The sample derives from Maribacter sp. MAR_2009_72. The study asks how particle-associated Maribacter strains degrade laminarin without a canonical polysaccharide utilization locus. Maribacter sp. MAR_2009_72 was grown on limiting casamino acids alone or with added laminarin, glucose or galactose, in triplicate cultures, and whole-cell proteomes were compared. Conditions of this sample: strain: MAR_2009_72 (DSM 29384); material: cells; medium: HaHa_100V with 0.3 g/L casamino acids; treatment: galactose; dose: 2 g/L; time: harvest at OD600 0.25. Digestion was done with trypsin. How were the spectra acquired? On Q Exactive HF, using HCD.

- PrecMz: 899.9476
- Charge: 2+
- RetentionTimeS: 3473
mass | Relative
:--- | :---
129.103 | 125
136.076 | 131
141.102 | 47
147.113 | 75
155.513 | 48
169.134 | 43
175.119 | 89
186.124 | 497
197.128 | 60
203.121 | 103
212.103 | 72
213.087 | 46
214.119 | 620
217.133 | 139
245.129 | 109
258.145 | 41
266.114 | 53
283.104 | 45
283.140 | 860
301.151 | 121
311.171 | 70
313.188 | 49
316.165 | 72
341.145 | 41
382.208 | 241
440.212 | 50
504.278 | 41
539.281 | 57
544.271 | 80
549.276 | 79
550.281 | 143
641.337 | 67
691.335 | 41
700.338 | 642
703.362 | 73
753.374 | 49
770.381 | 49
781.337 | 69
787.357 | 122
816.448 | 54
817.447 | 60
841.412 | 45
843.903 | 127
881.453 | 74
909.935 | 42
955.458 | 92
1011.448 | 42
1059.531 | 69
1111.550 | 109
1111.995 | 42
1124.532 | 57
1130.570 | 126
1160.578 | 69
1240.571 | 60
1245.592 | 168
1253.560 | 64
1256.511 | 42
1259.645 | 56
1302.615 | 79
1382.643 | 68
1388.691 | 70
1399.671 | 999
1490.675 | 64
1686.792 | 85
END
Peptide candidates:
1. NVSVPGN[Deamidated]ANELNAELEK (very high)
Modified residues: deamidation on N7 | Error: +3.4 ppm | Matched intensity: 62% | Bonds covered: 10 of 16 | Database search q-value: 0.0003
Labelled peaks:
| m/z | ion |
|---|---|
| 147.11 | y1 |
| 703.36 | y6 |
| 816.45 | y7 |
| 1059.53 | y9 |
| 1130.57 | y10 |
| 1245.59 | y11 |
| 1302.62 | y12 |
| 1399.67 | y13 |
| 700.34 | y13^2+ |
| 214.12 | b2 |
| 301.15 | b3 |
| 129.10 | y1-18 |
| 258.15 | y2-18 |
| 1382.64 | y13-17 |
| 691.34 | y13-18^2+ |
| 283.14 | b3-18 |
| 382.21 | b4-18 |
| 186.12 | a2 |
| 169.13 | int VP-28 |
| 197.13 | int VP |
| 341.15 | int PGN[Deamidated]A |